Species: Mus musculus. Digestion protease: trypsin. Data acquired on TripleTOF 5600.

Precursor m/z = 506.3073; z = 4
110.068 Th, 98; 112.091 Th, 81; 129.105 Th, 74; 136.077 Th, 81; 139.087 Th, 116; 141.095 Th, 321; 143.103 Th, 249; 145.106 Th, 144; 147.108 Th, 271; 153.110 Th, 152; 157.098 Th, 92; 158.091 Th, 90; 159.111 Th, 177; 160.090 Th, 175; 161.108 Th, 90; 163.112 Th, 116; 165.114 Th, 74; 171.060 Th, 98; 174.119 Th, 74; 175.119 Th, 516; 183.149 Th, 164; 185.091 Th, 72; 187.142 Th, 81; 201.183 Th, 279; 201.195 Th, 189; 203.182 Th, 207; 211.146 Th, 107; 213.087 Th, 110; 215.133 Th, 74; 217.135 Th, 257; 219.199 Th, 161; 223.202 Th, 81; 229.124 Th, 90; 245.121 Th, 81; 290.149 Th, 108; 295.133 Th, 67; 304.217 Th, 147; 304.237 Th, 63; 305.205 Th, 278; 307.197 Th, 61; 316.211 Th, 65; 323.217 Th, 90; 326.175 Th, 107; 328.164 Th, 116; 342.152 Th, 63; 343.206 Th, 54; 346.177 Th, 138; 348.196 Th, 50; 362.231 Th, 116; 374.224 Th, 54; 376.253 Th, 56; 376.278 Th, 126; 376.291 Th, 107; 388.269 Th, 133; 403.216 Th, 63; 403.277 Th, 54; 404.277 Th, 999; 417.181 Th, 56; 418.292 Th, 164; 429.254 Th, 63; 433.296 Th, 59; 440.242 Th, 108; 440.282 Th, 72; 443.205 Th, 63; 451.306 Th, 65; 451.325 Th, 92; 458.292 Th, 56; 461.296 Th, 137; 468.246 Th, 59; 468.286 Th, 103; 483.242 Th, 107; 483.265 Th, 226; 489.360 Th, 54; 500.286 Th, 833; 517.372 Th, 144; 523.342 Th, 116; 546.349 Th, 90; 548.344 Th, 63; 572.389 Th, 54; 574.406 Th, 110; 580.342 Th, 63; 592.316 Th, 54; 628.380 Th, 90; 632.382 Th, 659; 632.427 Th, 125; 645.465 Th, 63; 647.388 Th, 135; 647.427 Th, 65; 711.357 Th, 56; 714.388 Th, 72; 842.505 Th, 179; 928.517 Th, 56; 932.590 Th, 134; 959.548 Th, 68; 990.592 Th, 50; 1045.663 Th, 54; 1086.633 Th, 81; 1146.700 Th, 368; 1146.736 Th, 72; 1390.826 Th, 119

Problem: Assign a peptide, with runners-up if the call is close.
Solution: [+304.2054]-VLDPFTIK[+304.2054]PLDR
Probability correct: 99%

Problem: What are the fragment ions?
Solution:
ion	m/z
b(1)	404.277
y(4)	500.286
b(3)	632.382
y(1)	175.119
y(7)	1146.700
y(4)-NH3	483.265
b(2)	517.372
PFT internal	346.177
y(8)²⁺	647.388
y(5)	932.590
y(9)	1390.826
PFT-H2O internal	328.164
y(6)²⁺	523.342
y(2)	290.149
a(1)	376.291
y(1)-NH3	158.091
b(6)-H2O	959.548
y(6)	1045.663

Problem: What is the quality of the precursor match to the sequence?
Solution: m/z calculated: 506.3106. Resulting error: -6.6 ppm.

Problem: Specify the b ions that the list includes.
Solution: b1, b2 and b3.